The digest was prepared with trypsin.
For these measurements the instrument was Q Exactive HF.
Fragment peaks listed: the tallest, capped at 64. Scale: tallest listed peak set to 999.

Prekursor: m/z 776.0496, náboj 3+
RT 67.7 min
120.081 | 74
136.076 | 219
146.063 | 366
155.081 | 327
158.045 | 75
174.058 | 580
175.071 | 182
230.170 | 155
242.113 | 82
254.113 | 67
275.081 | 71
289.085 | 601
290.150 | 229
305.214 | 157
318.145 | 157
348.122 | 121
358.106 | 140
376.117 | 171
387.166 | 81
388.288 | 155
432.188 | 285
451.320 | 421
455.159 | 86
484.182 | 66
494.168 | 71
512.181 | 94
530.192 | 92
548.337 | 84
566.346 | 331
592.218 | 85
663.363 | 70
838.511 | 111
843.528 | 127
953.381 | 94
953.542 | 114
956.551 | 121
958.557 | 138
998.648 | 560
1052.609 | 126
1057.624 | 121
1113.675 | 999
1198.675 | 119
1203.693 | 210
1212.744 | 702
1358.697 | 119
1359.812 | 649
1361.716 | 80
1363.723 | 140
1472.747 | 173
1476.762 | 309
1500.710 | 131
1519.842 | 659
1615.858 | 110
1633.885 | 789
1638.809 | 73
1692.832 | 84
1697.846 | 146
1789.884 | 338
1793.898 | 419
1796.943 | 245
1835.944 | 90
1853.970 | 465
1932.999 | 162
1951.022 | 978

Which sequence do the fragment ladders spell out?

The precursor's neutral mass is 2325.127 Da, given m/z 776.0496 and charge 3+.

y-ion ladder, read starting at the C-terminus, from H2O plus a proton (19.018):
y1 451.320: +432.302 = K(+304.21)
y2 566.346: +115.026 = D
y3 998.648: +432.302 = K(+304.21)
y4 1113.675: +115.027 = D
y5 1212.744: +99.069 = V
y6 1359.812: +147.068 = F
y7 1519.842: +160.030 = C(+57.02)
y8 1633.885: +114.043 = N
y9 1796.943: +163.058 = Y
y10 1853.970: +57.027 = G
y11 1951.022: +97.052 = P
Interval from the last y ion to the full peptide (MH+): 375.11 = a gap, not read here

b series, reading in from the N-terminus, initial value a proton (1.007):
b1 174.058: +173.051 = M with the terminal +42.01
b2 289.085: +115.027 = D
b3 376.117: +87.032 = S
b5 530.192: +154.075 = a gap consistent with G + P

The spectrum is assigned to (+42.01)-MDSPGYNC(+57.02)FVDK(+304.21)DK(+304.21), calculated mass 2325.127 Da.

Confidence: 0.99
Interpreted peaks: 120.081 = immonium F, 136.076 = immonium Y, 146.063 = a1, 155.081 = int. PG, 174.058 = b1, 242.113 = int. SPG, 275.081 = int. NC(+57.02), 289.085 = b2, 305.214 = whole tag, 318.145 = int. PGY, 348.122 = a3, 358.106 = b3-18, 376.117 = b3, 432.188 = int. PGYN, 451.320 = y1, 455.159 = b4-18, 512.181 = b5-18, 530.192 = b5, 548.337 = y2-18, 566.346 = y2, 592.218 = int. PGYNC(+57.02), 663.363 = int. DK(+304.21)D, 998.648 = y3, 1113.675 = y4, 1212.744 = y5, 1359.812 = y6, 1519.842 = y7, 1633.885 = y8, 1796.943 = y9, 1835.944 = y10-18, 1853.970 = y10, 1932.999 = y11-18, 1951.022 = y11